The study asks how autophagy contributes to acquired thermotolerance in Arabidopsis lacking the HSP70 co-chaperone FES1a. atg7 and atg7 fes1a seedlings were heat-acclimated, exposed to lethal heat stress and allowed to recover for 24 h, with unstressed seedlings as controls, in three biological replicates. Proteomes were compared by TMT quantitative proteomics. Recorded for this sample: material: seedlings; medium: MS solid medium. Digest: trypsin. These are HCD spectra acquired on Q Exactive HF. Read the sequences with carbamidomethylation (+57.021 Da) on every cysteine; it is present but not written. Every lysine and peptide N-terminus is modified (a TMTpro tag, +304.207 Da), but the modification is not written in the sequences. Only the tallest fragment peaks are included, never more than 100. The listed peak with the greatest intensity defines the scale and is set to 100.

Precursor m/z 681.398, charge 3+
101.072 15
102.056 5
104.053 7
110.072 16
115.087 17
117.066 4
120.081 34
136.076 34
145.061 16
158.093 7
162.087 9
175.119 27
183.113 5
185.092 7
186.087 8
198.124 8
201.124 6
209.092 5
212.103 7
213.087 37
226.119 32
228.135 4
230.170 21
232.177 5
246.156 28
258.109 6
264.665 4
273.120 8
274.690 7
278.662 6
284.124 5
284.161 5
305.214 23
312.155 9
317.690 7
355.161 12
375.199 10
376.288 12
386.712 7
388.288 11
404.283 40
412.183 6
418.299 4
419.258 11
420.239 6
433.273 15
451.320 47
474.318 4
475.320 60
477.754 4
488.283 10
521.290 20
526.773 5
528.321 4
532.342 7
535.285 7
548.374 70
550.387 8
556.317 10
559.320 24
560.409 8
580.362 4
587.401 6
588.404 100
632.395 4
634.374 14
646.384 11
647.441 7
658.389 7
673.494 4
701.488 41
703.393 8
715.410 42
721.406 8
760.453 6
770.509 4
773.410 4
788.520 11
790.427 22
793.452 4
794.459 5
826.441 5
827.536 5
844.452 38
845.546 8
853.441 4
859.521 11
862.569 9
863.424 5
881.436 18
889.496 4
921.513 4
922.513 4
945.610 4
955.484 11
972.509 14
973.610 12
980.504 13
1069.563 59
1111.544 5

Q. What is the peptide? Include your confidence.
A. VALLSGQPQEGVAIEAR
Reliability: 90%

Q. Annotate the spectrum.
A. imm(Q) at 101.072, imm(E) at 102.056, internal SG-CO at 117.066, internal SG at 145.061, y1-NH3+ at 158.093, y1+ at 175.119, internal LS-H2O at 183.113, internal GQ at 186.087, internal QP-CO at 198.124, internal LS at 201.124, internal QP at 226.119, internal GVA at 228.135, y2+ at 246.156, internal QE at 258.109, internal SGQ at 273.120, cleaved tag at 305.214, internal PQE at 355.161, y3+ at 375.199, a1+ at 376.288, b1+ at 404.283, internal PQEG at 412.183, b2+ at 475.320, y9-H2O++ at 477.754, y4+ at 488.283, y10-NH3++ at 526.773, y10++ at 535.285, y5+ at 559.320, a3+ at 560.409, b3+ at 588.404, y6+ at 658.389, a4+ at 673.494, b4+ at 701.488, y7+ at 715.410, b5-H2O+ at 770.509, b5+ at 788.520, y8-H2O+ at 826.441, b6-H2O+ at 827.536, y8+ at 844.452, b6+ at 845.546, y9-NH3+ at 955.484, y9+ at 972.509, y10+ at 1069.563

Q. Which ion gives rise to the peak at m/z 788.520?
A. The peak at m/z 788.520 belongs to b5+, i.e. the first 5 residues (VALLS), charge 1+.

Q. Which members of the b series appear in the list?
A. b1, b2, b3, b4, b5 and b6.

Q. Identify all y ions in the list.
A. y1, y2, y3, y4, y5, y6, y7, y8, y9 and y10.